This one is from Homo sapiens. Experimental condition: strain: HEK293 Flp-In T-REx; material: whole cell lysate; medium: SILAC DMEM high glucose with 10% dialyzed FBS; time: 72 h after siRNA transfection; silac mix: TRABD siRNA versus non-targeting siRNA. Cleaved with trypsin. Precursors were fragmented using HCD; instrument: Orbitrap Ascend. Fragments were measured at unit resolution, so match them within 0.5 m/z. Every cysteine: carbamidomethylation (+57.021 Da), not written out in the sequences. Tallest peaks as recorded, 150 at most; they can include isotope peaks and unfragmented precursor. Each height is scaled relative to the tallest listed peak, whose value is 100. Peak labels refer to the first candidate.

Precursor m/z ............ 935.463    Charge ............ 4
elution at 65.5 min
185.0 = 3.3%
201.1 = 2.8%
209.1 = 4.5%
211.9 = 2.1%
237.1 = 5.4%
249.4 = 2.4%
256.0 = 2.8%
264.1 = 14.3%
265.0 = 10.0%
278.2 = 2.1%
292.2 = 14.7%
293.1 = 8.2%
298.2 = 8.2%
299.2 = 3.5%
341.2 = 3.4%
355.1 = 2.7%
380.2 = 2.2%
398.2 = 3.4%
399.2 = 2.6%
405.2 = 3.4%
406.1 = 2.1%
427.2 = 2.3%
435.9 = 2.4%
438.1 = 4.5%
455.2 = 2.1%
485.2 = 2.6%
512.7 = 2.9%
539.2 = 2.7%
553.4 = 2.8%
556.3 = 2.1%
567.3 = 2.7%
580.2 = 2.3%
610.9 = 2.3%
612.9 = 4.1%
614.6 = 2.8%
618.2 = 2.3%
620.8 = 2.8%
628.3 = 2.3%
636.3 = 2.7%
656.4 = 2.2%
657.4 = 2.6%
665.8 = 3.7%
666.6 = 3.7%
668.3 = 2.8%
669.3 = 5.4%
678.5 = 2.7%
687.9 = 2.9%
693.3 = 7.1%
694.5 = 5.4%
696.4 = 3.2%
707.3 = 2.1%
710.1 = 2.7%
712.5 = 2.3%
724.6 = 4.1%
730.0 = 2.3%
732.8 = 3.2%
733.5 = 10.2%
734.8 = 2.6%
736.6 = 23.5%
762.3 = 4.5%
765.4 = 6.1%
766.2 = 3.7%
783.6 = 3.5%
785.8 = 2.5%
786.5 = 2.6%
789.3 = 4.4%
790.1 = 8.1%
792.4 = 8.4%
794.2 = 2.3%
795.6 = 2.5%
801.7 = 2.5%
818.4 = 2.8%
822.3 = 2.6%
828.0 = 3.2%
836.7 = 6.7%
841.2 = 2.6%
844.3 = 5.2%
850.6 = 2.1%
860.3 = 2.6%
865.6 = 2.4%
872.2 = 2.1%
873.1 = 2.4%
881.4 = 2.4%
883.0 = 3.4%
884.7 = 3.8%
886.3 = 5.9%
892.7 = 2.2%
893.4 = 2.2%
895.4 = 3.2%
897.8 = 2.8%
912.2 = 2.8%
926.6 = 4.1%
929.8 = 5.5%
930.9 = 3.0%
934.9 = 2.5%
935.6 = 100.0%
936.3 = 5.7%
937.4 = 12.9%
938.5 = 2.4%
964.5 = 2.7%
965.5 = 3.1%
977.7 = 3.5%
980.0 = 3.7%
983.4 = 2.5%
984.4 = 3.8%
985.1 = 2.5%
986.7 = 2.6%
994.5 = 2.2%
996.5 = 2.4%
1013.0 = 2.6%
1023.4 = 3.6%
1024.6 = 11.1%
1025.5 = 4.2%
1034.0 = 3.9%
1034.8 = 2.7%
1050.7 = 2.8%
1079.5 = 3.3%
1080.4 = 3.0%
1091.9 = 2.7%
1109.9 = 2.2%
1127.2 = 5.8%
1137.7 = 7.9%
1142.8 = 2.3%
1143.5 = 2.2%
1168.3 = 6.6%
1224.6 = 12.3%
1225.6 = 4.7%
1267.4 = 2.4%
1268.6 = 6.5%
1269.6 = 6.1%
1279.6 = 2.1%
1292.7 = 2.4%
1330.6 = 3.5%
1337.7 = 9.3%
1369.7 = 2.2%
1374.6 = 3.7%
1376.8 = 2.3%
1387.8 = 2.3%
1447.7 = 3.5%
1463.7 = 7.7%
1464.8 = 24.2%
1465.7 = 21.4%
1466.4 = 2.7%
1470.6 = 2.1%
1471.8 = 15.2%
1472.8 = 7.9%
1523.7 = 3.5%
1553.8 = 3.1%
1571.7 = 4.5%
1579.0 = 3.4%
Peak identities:
ion	m/z
y1	185.0
y5	628.3
y6	765.4
y9	1024.6
y10	1137.7
y11	1224.6
y12	1337.7
y18++	984.4
y19++	1034.0
y21++	1127.2
b2	237.1
b7	693.3
b8	792.4
b10	964.5
b11	1079.5
b13	1330.6
b13++	665.8
b20++	986.7
b14-H2O	1369.7
y9 isotope	1025.5
y11 isotope	1225.6
Best match: HVGDLGNVTADK(+8)DGVADVSIEDSVISLSGDHCIIGR(+10)
Certainty: 98%
Could also be: n/a
Chemical formula: C143[13C]12H254N40[15N]6O58S
Backbone bonds with an ion: 17 of 35
Measured neutral mass: 3737.823 Da
Order taken from the database: H1-V2, G3-N7, T9-A10, K12-D13, G14-V15, A16-D17, S19-I20, E21-V24, S28-D30, C32-G35